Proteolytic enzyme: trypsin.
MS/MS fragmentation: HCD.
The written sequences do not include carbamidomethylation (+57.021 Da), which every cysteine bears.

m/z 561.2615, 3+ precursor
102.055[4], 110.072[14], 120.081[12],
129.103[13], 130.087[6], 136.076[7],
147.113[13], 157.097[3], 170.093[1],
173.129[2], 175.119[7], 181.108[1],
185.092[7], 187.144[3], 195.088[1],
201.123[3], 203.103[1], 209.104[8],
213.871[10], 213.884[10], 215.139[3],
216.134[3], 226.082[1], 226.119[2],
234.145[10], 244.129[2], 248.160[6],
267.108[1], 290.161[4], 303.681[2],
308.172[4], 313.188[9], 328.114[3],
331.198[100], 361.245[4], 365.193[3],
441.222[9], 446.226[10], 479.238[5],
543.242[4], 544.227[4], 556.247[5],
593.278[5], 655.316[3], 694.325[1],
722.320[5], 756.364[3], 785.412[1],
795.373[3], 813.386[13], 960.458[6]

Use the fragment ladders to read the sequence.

The precursor m/z of 561.2615 at charge 3+ translates to a neutral mass of 1680.763 Da.

y ions in order from the C-terminus, measured from water plus a proton (19.018):
y1 175.119: +156.101 = R
y3 441.222: +266.103 = a gap consistent with E + H
y4 556.247: +115.025 = D
y5 655.316: +99.069 = V
y6 756.364: +101.048 = T
y7 813.386: +57.022 = G
y8 960.458: +147.072 = F
Delta mass, final y ion to intact peptide (MH+): 721.31 = a gap, left open

For the b series, read from the N-terminus and start from a proton (1.007):
b2 209.104: +208.097 = a gap consistent with A + H
b3 308.172: +99.068 = V
b4 365.193: +57.021 = G
b5 479.238: +114.045 = N
b6 593.278: +114.040 = N
b7 722.320: +129.042 = E

What the steps support is <gap 208.097>VGNNEFGTVD<gap 266.103>R; they leave the rest open.

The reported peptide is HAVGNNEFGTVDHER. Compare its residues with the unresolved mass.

- HA: calculated 208.096, observed 208.097
- HE: calculated 266.102, observed 266.103
Its calculated mass is 1680.760 Da, and the precursor gives 1680.763.

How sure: 99%
Fragment annotation:
mz,ion
102.06,Imm-E
110.07,Imm-H
120.08,Imm-F
175.12,y1
181.11,a2
209.10,b2
290.16,b3-H2O
308.17,b3
365.19,b4
441.22,y3
479.24,b5
556.25,y4
593.28,b6
655.32,y5
694.33,a7
722.32,b7
756.36,y6
795.37,y7-H2O
813.39,y7
960.46,y8